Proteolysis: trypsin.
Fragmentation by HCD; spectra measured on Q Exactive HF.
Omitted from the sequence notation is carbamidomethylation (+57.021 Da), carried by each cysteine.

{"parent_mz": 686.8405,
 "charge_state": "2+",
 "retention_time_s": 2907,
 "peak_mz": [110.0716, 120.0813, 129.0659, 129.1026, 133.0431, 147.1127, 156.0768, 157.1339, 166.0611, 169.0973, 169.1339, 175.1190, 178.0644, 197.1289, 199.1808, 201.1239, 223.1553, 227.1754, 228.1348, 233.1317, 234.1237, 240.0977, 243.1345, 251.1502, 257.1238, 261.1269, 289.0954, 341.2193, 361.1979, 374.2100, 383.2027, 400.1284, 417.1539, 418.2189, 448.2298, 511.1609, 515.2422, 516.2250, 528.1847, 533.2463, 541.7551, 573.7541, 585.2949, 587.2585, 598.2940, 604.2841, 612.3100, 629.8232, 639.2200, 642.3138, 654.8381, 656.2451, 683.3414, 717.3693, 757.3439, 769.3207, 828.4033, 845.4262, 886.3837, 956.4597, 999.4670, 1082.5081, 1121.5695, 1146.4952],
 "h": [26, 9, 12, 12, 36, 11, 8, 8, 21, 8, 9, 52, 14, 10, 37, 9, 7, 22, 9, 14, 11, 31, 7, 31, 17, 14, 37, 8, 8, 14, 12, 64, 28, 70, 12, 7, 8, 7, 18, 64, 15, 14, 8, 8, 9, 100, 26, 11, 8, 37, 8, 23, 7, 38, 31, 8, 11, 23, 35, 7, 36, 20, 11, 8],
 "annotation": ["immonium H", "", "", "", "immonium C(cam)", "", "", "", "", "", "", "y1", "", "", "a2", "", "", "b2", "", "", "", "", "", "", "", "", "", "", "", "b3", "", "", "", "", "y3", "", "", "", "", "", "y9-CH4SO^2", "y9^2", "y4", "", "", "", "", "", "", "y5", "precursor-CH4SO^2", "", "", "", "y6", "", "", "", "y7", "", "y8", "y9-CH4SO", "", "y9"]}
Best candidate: LLM(ox)LEDGHCLR
Probability correct: 99%
Monoisotopic mass: 1371.6639 Da; Explained intensity: 32%; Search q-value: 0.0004; Neutral mass: 1371.666 Da; Residues the ladder does not order: C9-L10